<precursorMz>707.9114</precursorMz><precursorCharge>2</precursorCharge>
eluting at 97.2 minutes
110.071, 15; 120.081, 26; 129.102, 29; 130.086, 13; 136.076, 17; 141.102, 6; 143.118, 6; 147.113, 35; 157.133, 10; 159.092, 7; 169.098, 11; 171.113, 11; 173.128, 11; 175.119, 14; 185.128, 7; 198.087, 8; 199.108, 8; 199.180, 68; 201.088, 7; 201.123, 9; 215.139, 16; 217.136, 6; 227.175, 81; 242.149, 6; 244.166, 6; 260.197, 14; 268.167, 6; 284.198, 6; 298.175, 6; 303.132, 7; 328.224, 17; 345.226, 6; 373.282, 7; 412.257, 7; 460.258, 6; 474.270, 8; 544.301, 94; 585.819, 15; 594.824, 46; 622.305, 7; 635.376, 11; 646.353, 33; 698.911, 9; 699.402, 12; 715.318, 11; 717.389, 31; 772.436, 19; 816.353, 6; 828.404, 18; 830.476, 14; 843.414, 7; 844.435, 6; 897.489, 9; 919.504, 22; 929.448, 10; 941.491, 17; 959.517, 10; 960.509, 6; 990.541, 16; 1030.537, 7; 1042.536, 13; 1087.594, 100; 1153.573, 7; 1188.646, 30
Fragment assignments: 147.113 y1+, 260.197 y2+, 373.282 y3+, 635.376 y5+, 772.436 y6+, 919.504 y7+, 460.258 y7++, 990.541 y8+, 1087.594 y9+, 544.301 y9++, 1188.646 y10+, 594.824 y10++, 227.175 b2+, 328.224 b3+, 1042.536 b9+, 129.102 y1-H2O+, 130.086 y1-NH3+, 585.819 y10-H2O++, 199.180 a2+, 699.402 prec-NH3++, 141.102 internal PA-CO, 169.098 internal PA, 171.113 internal TP-CO, 199.108 internal TP, 215.139 internal LT, 715.318 internal PAFHFD, 110.071 imm. H, 120.081 imm. F
Suggested sequence: LLTPAFHFDILK
Confidence in the match: 0.99
Next best: none close
Modified residues: none
Chemical formula: C70H107N15O16
Monoisotopic mass: 1413.8020 Da
Matched intensity: 68%
Bond coverage: 9 of 11
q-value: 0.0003
Neutral mass: 1413.808 Da
Order taken from the database: F8-D9
Probable second peptide in the scan: GSASSDLELTEAELATAEAVR [z=3] - 175.119 y1+, 303.132 b4+, 345.226 y3+, 474.270 y4+, 646.353 y6+, 717.389 y7+, 830.476 y8+, 959.517 y9+

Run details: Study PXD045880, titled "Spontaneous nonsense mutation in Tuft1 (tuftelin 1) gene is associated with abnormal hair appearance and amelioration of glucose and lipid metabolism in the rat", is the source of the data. Sample organism: Rattus norvegicus. Conditions of this sample: strain: BXH6 recombinant inbred; material: liver; genotype: Tuft1 nonsense mutant. Cleavage enzyme: trypsin. Recorded with HCD fragmentation (instrument: Orbitrap Exploris 480).